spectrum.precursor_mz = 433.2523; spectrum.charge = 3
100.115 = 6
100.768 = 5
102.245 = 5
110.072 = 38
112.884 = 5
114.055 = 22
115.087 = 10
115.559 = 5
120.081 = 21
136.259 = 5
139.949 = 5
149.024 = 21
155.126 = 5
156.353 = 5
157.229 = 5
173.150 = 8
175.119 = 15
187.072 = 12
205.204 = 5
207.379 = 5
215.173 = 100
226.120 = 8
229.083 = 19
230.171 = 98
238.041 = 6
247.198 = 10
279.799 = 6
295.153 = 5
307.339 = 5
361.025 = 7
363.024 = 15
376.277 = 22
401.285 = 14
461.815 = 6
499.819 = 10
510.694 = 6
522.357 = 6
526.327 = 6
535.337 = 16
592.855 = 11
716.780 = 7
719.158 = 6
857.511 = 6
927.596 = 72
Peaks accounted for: {"175.12": "y1", "927.60": "y6", "499.82": "y7²⁺", "535.34": "y8²⁺", "592.86": "y9²⁺", "114.06": "b1", "229.08": "b2", "230.17": "tag ion"}
Peptide: (+42.01)-ADAAPQLGK(+229.16)R
Est. probability: 99%
Precursor mass error: -0.2 ppm
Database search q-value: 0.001
Protein: m7GpppX diphosphatase (DCPS, Q96C86)
Organism: Homo sapiens
Observed mass: 1296.735 Da

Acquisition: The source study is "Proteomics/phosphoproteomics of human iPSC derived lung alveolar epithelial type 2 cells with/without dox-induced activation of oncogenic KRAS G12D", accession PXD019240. This one is from Homo sapiens. Recorded for this sample: strain: iPSC line with NKX2-1 GFP and SFTPC tdTomato reporters; material: iPSC-derived alveolar epithelial type 2 cells; genotype: doxycycline-inducible KRAS G12D in AAVS1; extract: whole proteome; tmt mix: doxycycline vs vehicle. The peptides come from proteins digested with trypsin. The mass spectrometer was Q Exactive HF-X. Fragments with a clear isotope pattern were recalculated as singly charged ions.